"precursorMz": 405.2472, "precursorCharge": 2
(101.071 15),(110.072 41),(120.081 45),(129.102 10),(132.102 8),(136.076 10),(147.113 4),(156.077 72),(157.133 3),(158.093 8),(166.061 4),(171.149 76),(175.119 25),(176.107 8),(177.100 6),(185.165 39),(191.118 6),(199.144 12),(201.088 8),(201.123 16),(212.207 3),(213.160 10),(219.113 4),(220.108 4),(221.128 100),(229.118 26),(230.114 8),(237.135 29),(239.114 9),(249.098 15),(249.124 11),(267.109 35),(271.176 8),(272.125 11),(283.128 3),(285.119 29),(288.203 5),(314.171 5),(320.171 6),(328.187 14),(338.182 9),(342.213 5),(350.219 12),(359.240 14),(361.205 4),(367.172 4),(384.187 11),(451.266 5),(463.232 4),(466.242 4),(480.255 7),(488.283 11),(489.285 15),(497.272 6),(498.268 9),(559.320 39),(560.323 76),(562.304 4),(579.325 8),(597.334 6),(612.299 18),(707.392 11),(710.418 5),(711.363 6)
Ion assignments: 132.10 y1 | 361.21 y3 | 498.27 y4 | 597.33 y5 | 710.42 y6 | 213.16 b2 | 480.26 y4-H2O | 579.33 y5-H2O | 185.17 a2 | 101.07 imm. Q | 110.07 imm. H
Call: VLVHTQI, probability 80%; none of these, probability 20%

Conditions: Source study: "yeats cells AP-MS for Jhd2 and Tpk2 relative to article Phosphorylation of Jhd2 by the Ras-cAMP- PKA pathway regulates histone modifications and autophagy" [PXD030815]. The sample was obtained from Saccharomyces cerevisiae. The peptides result from digestion with trypsin. Acquired on Q Exactive HF with HCD.